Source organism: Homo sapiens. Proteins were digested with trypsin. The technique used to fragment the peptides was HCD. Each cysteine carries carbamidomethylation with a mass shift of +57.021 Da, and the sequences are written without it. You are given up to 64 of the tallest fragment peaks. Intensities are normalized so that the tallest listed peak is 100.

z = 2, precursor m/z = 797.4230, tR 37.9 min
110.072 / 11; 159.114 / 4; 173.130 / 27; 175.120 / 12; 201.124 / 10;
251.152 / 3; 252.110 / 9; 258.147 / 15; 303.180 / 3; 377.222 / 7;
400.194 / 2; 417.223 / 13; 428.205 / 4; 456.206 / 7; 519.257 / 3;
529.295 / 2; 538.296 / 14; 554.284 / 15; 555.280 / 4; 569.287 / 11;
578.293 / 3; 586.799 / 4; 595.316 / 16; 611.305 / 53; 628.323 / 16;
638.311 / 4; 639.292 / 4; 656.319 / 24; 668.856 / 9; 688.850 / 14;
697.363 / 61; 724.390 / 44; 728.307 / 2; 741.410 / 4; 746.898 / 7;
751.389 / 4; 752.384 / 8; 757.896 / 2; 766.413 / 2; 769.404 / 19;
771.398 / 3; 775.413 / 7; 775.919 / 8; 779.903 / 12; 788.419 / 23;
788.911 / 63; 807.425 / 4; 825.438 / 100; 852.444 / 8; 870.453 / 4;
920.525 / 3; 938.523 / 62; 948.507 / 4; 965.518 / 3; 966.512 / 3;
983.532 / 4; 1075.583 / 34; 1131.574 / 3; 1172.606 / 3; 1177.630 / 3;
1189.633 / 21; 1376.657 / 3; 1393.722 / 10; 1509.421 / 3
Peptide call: TVGFNHLTLGHNQR - 99%
Modified residues: none
Monoisotopic mass: 1592.8172 Da
Bond coverage: 13 of 13
Source protein: Ribonuclease 3 (DROSHA, Q9NRR4)
Position in protein: 1132-1145
Measured neutral mass: 1592.831 Da
Order taken from the database: none
Peak labels: 175.120 (y1), 303.180 (y2), 417.223 (y3), 554.284 (y4), 611.305 (y5), 724.390 (y6), 825.438 (y7), 938.523 (y8), 1075.583 (y9), 538.296 (y9(2+)), 1189.633 (y10), 595.316 (y10(2+)), 668.856 (y11(2+)), 1393.722 (y12), 697.363 (y12(2+)), 746.898 (y13(2+)), 201.124 (b2), 258.147 (b3), 519.257 (b5), 656.319 (b6), 769.404 (b7), 870.453 (b8), 983.532 (b9), 1177.630 (b11), 400.194 (y3-NH3), 807.425 (y7-H2O), 529.295 (y9-H2O(2+)), 1172.606 (y10-NH3), 586.799 (y10-NH3(2+)), 688.850 (y12-NH3(2+)), 638.311 (b6-H2O), 639.292 (b6-NH3), 751.389 (b7-H2O), 752.384 (b7-NH3), 852.444 (b8-H2O), 965.518 (b9-H2O), 966.512 (b9-NH3), 173.130 (a2), 628.323 (a6), 741.410 (a7), 788.419 (precursor-H2O(2+)), 788.911 (precursor-NH3(2+)), 251.152 (internal HL), 252.110 (internal NH), 456.206 (internal GFNH), 110.072 (imm H)